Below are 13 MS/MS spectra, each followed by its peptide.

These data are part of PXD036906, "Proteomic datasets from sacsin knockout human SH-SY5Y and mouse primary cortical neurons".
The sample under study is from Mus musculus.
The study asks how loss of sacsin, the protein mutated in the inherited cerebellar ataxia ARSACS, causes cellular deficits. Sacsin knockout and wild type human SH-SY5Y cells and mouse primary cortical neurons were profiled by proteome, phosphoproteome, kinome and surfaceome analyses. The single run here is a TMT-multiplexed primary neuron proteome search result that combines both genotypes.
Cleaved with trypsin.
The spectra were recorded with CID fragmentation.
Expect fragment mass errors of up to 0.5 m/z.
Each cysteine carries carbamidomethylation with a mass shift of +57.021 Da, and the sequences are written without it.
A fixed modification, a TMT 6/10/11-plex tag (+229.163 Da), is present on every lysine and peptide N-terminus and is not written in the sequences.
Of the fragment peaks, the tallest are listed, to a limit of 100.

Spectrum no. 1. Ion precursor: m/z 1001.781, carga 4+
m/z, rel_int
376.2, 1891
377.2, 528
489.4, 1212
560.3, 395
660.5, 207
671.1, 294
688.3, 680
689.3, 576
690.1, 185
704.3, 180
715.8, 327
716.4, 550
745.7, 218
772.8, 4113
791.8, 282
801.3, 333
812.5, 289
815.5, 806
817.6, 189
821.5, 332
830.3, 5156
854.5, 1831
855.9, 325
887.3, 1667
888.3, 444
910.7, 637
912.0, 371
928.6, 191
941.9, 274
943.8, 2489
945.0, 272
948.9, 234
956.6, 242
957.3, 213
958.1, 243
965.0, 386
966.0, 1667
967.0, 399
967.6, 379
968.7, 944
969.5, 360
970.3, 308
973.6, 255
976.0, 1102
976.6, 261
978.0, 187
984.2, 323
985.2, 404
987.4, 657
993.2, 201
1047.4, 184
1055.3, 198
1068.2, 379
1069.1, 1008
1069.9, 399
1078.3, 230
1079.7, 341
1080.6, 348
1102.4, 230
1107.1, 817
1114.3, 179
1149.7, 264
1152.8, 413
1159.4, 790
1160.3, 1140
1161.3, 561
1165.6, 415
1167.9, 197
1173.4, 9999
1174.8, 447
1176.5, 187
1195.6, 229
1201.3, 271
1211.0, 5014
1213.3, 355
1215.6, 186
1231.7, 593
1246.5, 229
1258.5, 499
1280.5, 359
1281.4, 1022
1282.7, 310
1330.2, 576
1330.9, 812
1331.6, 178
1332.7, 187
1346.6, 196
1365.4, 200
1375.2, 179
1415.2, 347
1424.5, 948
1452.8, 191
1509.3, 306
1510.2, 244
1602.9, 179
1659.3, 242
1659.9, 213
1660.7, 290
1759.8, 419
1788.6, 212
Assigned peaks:
m/z 376.2: y1+
m/z 489.4: y2+
m/z 560.3: y3+
m/z 688.3: y4+
m/z 801.3: y5+
m/z 987.4: y6+
m/z 1102.4: y7+
m/z 1258.5: y9+
m/z 1173.4: y20++
m/z 1246.5: b10+
m/z 830.3: b14++
m/z 966.0: b17++
m/z 1078.3: b19++
m/z 1195.6: b21++
m/z 1280.5: b23++
m/z 1330.2: b24++
m/z 1509.3: b28++
m/z 772.8: b13++ or y12++
m/z 377.2: y1+ isotope
Proposed sequence: TGSESSRPNTALLDPSSPEFSAVVSVGDWLQAIK
Estimated confidence: confident, 99%

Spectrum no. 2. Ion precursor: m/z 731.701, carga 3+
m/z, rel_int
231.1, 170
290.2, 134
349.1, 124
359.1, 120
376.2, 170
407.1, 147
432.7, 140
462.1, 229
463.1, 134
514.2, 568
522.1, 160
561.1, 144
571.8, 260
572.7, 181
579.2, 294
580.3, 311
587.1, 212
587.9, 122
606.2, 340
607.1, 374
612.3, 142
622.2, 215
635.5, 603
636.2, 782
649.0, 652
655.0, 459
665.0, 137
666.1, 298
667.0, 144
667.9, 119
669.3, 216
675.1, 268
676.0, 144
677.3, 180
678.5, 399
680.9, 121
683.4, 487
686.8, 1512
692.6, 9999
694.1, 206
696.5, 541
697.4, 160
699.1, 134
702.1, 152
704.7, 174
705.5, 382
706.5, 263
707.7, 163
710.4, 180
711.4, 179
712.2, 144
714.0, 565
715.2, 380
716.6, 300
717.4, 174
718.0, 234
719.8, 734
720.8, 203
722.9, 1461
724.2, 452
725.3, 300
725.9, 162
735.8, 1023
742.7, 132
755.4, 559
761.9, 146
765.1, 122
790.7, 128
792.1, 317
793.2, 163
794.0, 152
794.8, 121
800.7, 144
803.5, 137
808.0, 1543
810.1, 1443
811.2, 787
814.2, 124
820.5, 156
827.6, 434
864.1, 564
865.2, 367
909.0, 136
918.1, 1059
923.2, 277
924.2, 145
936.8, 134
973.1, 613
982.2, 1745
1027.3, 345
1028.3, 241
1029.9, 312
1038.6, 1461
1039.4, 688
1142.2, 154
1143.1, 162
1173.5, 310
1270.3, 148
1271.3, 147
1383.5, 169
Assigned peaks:
m/z 579.2: y5+
m/z 666.1: y6+
m/z 722.9: y7+
m/z 810.1: y8+
m/z 923.2: y9+
m/z 622.2: b3+
m/z 864.1: b5+
m/z 1027.3: b6+
m/z 635.5: b8++
m/z 692.6: b9++
m/z 735.8: b10++
m/z 808.0: b12++
m/z 918.1: b14++
m/z 982.2: b15++
m/z 1038.6: b16++
m/z 649.0: y6-NH3+
m/z 792.1: y8-H2O+
m/z 667.0: y6+ isotope
m/z 793.2: y8-H2O+ isotope
m/z 811.2: y8+ isotope
m/z 865.2: b5+ isotope
m/z 924.2: y9+ isotope
m/z 1028.3: b6+ isotope
Proposed sequence: QYTIEYDQISGSGYQLV
Estimated confidence: confident, 98%

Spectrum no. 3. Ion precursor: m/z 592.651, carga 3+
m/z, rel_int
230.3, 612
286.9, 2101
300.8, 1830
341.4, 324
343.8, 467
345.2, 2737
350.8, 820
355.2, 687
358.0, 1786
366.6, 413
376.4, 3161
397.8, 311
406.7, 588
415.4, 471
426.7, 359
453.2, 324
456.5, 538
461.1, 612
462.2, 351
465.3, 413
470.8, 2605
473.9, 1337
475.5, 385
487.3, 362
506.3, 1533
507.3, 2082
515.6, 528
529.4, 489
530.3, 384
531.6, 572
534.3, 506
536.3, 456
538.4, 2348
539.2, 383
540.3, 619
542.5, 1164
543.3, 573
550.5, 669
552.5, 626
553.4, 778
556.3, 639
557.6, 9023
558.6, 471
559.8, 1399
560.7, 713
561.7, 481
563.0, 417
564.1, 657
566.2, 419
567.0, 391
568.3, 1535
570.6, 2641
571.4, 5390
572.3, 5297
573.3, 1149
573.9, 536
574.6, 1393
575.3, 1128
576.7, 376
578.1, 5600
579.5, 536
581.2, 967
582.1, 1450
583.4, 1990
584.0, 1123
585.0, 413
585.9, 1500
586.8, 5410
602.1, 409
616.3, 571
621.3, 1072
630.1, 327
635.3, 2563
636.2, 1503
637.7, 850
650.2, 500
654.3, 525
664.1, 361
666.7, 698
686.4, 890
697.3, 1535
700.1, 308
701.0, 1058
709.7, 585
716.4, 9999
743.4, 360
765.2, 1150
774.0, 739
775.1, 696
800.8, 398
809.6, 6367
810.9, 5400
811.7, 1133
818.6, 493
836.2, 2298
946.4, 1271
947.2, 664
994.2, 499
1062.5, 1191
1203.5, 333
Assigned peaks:
m/z 376.4: y1+
m/z 507.3: y2+
m/z 765.2: y4+
m/z 836.2: y5+
m/z 1062.5: y7+
m/z 716.4: y10++
m/z 345.2: b1+
m/z 300.8: b3++
m/z 358.0: b4++
m/z 470.8: b6++
m/z 506.3: b7++
m/z 570.6: b8++
m/z 635.3: b9++
m/z 701.0: b10++
m/z 583.4: b3-NH3+
m/z 697.3: b4-NH3+
m/z 686.4: a4+
m/z 586.8: parent-H2O+++
Proposed sequence: DVRNPEAEEMK
Estimated confidence: confident, 99%

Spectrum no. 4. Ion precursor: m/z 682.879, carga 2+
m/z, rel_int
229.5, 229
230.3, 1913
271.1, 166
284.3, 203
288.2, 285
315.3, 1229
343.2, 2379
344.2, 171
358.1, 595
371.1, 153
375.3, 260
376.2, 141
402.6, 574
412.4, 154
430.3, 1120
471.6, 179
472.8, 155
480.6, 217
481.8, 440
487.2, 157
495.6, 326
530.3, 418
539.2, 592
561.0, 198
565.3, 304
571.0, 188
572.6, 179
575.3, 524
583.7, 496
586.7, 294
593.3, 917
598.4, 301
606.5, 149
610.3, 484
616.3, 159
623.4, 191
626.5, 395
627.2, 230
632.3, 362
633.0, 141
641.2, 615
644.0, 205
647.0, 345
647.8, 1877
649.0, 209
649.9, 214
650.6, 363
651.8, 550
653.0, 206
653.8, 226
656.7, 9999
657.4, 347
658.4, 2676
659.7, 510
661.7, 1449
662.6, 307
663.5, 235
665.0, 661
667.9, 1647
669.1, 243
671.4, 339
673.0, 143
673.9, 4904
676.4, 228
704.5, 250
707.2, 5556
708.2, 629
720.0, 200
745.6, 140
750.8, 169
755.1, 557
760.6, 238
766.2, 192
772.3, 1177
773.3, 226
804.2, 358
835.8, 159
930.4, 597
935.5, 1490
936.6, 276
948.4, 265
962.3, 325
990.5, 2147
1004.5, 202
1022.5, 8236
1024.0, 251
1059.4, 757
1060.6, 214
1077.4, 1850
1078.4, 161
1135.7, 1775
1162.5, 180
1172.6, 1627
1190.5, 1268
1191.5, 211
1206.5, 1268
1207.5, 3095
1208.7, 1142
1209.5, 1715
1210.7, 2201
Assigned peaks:
m/z 288.2: y2+
m/z 375.3: y3+
m/z 658.4: y5+
m/z 772.3: y6+
m/z 935.5: y7+
m/z 1022.5: y8+
m/z 343.2: b1+
m/z 430.3: b2+
m/z 593.3: b3+
m/z 707.2: b4+
m/z 990.5: b6+
m/z 1077.4: b7+
m/z 1190.5: b8+
m/z 358.1: y3-NH3+
m/z 641.2: y5-NH3+
m/z 1004.5: y8-H2O+
m/z 575.3: b3-H2O+
m/z 1059.4: b7-H2O+
m/z 1172.6: b8-H2O+
m/z 315.3: a1+
m/z 565.3: a3+
m/z 673.9: parent-H2O++
m/z 708.2: b4+ isotope
m/z 773.3: y6+ isotope
m/z 936.6: y7+ isotope
m/z 1078.4: b7+ isotope
m/z 1191.5: b8+ isotope
Proposed sequence: ISYNPWSLR
Estimated confidence: confident, 99%

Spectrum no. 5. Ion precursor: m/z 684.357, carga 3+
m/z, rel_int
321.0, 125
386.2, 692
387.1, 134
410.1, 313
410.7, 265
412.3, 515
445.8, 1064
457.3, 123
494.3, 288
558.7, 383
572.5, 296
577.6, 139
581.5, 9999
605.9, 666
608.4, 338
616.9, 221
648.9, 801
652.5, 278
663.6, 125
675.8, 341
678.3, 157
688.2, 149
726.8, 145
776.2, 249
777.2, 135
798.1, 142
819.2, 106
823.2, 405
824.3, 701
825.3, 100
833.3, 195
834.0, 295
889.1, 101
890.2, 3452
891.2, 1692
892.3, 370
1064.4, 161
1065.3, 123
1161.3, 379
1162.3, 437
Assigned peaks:
m/z 386.2: y4+
m/z 823.2: y9+
m/z 1064.4: y12+
m/z 1161.3: y13+
m/z 581.5: y13++
m/z 616.9: y14++
m/z 890.2: b7+
m/z 445.8: b7++
m/z 387.1: y4+ isotope
m/z 891.2: b7+ isotope
m/z 1065.3: y12+ isotope
Proposed sequence: SAATQMAPPSGPPATAPGGR
Estimated confidence: fairly confident, 90%

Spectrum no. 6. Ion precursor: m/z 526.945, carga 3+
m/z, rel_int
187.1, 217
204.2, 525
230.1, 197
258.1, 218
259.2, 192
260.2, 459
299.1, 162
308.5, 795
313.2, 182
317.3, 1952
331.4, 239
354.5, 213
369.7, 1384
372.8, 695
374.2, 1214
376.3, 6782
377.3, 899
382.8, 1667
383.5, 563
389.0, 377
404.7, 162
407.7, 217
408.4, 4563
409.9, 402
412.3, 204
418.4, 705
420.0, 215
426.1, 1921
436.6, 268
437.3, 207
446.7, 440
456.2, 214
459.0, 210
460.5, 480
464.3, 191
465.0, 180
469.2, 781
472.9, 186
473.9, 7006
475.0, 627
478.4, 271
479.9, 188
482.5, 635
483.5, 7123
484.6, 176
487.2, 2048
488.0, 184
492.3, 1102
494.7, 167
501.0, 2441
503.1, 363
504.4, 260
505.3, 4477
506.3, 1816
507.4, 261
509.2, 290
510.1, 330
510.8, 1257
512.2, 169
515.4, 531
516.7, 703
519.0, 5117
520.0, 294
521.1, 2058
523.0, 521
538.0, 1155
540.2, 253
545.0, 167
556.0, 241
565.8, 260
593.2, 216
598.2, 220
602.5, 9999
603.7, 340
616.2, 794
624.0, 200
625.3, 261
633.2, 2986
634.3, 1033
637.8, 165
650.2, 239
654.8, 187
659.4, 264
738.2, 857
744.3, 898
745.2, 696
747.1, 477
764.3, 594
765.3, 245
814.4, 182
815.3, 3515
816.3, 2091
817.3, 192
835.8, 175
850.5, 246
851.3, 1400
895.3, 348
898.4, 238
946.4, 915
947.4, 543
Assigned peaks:
m/z 376.3: y1+
m/z 505.3: y2+
m/z 633.2: y3+
m/z 317.3: y3++
m/z 764.3: y4+
m/z 382.8: y4++
m/z 744.3: b6+
m/z 815.3: b7+
m/z 408.4: b7++
m/z 946.4: b8+
m/z 473.9: b8++
m/z 538.0: b9++
m/z 602.5: b10++
m/z 487.2: y2-H2O+
m/z 521.1: parent-H2O+++
m/z 377.3: y1+ isotope
m/z 506.3: y2+ isotope
m/z 634.3: y3+ isotope
m/z 765.3: y4+ isotope
m/z 816.3: b7+ isotope
m/z 947.4: b8+ isotope
Proposed sequence: EGEAGAAMQEK
Estimated confidence: confident, 99%

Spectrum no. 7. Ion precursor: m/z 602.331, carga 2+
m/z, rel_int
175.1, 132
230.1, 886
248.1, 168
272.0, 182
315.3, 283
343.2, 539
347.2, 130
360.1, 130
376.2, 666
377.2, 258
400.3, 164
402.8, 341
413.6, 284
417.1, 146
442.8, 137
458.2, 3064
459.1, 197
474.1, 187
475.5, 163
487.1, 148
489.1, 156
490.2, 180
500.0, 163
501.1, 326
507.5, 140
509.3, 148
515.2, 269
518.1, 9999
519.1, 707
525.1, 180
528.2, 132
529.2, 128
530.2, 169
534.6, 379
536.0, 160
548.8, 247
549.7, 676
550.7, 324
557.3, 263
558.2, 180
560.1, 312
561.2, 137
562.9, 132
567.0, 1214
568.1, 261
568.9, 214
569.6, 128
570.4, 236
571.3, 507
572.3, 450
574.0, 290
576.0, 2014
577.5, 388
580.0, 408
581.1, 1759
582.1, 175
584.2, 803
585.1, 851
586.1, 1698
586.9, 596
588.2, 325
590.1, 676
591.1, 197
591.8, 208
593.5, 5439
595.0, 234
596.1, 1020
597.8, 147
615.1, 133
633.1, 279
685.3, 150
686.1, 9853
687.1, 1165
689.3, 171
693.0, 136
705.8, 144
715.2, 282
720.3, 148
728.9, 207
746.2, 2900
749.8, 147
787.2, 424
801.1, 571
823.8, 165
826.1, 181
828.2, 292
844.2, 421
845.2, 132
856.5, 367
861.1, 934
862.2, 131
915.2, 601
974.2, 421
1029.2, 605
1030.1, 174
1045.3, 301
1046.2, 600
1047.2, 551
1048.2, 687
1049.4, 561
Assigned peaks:
m/z 518.1: y5+
m/z 633.1: y6+
m/z 746.2: y7+
m/z 861.1: y8+
m/z 458.2: b2+
m/z 571.3: b3+
m/z 686.1: b4+
m/z 787.2: b5+
m/z 915.2: b7+
m/z 1029.2: b8+
m/z 501.1: y5-NH3+
m/z 593.5: parent-H2O++
m/z 459.1: b2+ isotope
m/z 519.1: y5+ isotope
m/z 687.1: b4+ isotope
m/z 862.2: y8+ isotope
m/z 1030.1: b8+ isotope
Proposed sequence: IDLDTGANR
Estimated confidence: confident, 99%

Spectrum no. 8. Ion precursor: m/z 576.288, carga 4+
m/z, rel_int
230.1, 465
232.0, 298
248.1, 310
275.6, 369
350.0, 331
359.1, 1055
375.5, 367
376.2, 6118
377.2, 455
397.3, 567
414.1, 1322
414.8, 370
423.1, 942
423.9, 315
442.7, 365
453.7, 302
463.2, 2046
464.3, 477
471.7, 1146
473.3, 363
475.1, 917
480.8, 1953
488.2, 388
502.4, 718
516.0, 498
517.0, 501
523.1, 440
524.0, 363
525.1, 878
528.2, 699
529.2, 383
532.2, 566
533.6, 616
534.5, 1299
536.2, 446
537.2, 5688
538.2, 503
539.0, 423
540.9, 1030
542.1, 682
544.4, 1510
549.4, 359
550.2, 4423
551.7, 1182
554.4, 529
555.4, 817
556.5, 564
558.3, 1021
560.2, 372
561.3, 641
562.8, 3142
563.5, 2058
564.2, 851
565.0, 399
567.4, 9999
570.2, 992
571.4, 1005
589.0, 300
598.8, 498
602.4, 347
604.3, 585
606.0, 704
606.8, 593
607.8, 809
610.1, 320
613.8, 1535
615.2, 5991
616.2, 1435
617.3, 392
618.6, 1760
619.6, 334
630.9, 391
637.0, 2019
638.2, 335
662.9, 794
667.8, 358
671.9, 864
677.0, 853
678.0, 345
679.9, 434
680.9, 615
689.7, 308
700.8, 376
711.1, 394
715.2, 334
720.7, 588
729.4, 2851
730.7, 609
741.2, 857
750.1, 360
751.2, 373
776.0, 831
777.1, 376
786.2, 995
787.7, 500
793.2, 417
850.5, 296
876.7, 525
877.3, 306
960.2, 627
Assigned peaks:
m/z 376.2: y1+
m/z 463.2: y2+
m/z 550.2: y3+
m/z 615.2: y8++
m/z 671.9: y9++
m/z 729.4: y10++
m/z 537.2: b8++
m/z 618.6: b9++
m/z 359.1: y1-NH3+ or b5++
m/z 377.2: y1+ isotope
m/z 464.3: y2+ isotope
Proposed sequence: SSPDTQDLYCLNESSK
Estimated confidence: confident, 99%

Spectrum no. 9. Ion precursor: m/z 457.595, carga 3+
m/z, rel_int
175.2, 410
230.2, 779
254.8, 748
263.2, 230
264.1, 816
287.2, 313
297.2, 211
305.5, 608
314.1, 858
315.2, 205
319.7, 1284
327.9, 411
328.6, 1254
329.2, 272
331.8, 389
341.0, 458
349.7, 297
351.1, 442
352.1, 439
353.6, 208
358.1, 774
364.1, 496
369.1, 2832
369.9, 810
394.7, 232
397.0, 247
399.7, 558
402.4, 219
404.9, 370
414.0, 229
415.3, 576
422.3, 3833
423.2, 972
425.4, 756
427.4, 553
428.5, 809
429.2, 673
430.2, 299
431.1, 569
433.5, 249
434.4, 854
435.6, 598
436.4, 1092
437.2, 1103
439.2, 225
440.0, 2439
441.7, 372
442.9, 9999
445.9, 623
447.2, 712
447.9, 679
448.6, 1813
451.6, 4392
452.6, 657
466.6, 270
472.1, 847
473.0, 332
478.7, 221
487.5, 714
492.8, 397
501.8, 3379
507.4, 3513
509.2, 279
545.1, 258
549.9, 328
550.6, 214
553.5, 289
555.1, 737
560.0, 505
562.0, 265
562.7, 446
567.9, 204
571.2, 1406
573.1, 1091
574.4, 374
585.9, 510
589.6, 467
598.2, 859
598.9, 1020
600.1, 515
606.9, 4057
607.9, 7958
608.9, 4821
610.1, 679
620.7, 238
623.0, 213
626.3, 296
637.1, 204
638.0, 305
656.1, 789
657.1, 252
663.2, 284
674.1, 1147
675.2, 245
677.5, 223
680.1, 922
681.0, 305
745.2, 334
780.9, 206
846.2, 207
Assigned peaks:
m/z 369.1: y3+
m/z 626.3: y5+
m/z 319.7: y9+++
m/z 507.4: y10++
m/z 358.1: b1+
m/z 472.1: b3+
m/z 573.1: b4+
m/z 674.1: b5+
m/z 745.2: b6+
m/z 846.2: b7+
m/z 501.8: b8++
m/z 598.9: b10++
m/z 328.6: b5-H2O++
m/z 451.6: parent-H2O+++
m/z 473.0: b3+ isotope
m/z 675.2: b5+ isotope
Proposed sequence: QGGTTATRPPR
Estimated confidence: confident, 99%

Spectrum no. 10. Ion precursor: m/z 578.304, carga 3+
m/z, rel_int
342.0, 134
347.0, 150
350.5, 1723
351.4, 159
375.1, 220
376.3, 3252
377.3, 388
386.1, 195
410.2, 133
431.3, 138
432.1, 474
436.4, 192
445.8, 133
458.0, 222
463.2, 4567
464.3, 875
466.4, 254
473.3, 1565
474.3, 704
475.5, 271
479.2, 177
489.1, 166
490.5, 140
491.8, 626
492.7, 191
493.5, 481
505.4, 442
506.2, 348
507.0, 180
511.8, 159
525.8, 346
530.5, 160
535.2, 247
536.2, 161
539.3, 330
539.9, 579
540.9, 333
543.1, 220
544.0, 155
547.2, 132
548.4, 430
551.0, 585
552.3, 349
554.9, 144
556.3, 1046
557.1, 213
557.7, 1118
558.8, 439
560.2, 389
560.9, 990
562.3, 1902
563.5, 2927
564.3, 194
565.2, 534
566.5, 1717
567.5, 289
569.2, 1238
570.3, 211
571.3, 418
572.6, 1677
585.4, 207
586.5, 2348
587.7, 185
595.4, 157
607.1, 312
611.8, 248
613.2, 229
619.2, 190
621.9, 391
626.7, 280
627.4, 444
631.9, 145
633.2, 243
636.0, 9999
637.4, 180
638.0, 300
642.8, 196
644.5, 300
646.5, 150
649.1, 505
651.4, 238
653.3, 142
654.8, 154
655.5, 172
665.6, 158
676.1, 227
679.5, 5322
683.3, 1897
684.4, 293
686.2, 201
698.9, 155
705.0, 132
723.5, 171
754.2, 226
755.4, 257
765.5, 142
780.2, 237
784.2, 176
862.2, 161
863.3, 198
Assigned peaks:
m/z 376.3: y1+
m/z 463.2: y2+
m/z 562.3: y3+
m/z 586.5: b8++
m/z 636.0: b9++
m/z 679.5: b10++
m/z 572.6: parent-H2O+++
m/z 377.3: y1+ isotope
m/z 464.3: y2+ isotope
Proposed sequence: YFDVCADAVSK
Estimated confidence: confident, 99%

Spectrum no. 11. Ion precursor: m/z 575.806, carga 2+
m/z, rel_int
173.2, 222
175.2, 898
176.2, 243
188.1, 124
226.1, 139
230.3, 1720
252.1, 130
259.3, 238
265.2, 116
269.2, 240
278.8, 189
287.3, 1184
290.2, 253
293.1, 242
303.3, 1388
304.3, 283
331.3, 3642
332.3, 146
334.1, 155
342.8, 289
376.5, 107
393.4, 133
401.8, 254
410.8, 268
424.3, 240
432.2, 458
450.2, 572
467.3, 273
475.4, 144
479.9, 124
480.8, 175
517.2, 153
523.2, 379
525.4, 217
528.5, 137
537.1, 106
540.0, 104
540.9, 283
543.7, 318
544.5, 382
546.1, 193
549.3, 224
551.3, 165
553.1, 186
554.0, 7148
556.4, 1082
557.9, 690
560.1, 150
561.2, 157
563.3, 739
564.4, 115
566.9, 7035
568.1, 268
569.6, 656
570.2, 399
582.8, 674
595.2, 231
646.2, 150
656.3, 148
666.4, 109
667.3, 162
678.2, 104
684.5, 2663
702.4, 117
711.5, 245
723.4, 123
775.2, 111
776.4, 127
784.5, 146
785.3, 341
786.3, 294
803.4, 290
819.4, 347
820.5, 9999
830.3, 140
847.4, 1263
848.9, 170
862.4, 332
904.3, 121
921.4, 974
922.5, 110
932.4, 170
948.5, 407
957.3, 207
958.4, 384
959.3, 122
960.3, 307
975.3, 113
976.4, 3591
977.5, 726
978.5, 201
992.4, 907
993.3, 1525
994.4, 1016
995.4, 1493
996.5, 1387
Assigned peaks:
m/z 175.2: y1+
m/z 467.3: y3+
m/z 595.2: y4+
m/z 820.5: y6+
m/z 410.8: y6++
m/z 331.3: b1+
m/z 556.4: b3+
m/z 684.5: b4+
m/z 847.4: b5+
m/z 976.4: b6+
m/z 287.3: y2-NH3+
m/z 450.2: y3-NH3+
m/z 803.4: y6-NH3+
m/z 303.3: a1+
m/z 948.5: a6+
m/z 566.9: parent-H2O++
m/z 977.5: b6+ isotope
Proposed sequence: TPQQYER
Estimated confidence: confident, 99%

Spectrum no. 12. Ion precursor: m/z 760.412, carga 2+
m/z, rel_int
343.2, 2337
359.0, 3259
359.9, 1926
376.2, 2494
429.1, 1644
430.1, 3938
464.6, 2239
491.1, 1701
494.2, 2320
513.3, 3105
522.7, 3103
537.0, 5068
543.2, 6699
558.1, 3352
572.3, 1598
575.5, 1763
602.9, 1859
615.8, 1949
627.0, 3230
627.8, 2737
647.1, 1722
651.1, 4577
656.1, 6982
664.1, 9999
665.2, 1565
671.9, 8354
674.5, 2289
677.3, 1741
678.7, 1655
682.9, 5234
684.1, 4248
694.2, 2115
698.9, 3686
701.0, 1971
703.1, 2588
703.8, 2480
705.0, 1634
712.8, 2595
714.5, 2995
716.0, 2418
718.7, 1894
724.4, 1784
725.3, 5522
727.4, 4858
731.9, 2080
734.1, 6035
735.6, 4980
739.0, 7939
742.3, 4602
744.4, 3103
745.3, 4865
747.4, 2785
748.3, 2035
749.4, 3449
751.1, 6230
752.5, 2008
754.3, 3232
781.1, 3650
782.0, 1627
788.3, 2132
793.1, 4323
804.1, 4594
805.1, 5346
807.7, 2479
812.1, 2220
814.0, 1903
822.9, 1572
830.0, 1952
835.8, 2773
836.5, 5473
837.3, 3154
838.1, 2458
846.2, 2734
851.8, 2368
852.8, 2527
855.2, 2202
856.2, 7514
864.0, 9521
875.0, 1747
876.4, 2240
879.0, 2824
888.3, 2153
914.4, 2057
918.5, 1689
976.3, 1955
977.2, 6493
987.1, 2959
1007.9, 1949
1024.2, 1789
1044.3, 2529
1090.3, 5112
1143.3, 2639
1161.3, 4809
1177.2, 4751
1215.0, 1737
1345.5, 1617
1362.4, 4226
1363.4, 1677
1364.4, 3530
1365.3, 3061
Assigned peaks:
m/z 664.1: y6+
m/z 793.1: y7+
m/z 864.0: y8+
m/z 977.2: y9+
m/z 1090.3: y10+
m/z 1161.3: y11+
m/z 359.0: b1+
m/z 430.1: b2+
m/z 543.2: b3+
m/z 656.1: b4+
m/z 727.4: b5+
m/z 856.2: b6+
m/z 1044.3: b8+
m/z 1345.5: b11+
m/z 647.1: y6-NH3+
m/z 846.2: y8-H2O+
m/z 1143.3: b9+ or y11-H2O+
m/z 751.1: parent-H2O++
m/z 665.2: y6+ isotope
Proposed sequence: EALLAEMGVAMR
Estimated confidence: confident, 99%

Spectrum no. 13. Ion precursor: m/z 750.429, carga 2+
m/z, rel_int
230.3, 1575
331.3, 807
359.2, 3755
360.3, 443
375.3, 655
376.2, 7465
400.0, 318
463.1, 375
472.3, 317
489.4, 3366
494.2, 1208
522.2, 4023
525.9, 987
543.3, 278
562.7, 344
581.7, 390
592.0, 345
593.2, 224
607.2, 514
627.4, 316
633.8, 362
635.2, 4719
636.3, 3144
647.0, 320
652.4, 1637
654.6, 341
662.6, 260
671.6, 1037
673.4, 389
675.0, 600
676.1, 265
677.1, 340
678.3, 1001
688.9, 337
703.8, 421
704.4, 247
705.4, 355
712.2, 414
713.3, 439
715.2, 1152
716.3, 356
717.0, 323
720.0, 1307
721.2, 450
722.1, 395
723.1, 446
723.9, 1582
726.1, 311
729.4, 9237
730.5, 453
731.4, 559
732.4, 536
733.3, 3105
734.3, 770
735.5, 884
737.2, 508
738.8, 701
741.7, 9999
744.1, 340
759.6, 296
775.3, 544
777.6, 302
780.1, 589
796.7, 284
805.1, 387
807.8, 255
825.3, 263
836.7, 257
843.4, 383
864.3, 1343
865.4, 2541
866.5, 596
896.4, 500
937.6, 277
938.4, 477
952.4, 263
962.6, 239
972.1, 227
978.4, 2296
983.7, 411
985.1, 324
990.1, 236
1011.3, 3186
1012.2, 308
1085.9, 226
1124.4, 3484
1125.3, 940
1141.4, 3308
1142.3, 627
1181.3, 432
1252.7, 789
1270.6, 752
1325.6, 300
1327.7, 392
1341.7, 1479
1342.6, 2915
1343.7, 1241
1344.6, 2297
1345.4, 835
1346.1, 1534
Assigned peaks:
m/z 376.2: y1+
m/z 489.4: y2+
m/z 865.4: y5+
m/z 978.4: y6+
m/z 1141.4: y7+
m/z 359.2: b1+
m/z 522.2: b2+
m/z 635.2: b3+
m/z 864.3: b5+
m/z 1011.3: b6+
m/z 1124.4: b7+
m/z 472.3: y2-NH3+
m/z 331.3: a1+
m/z 494.2: a2+
m/z 607.2: a3+
m/z 741.7: parent-H2O++
m/z 360.3: b1+ isotope
m/z 866.5: y5+ isotope
m/z 1012.2: b6+ isotope
m/z 1125.3: b7+ isotope
m/z 1142.3: y7+ isotope
Proposed sequence: EYLDNFIK
Estimated confidence: confident, 99%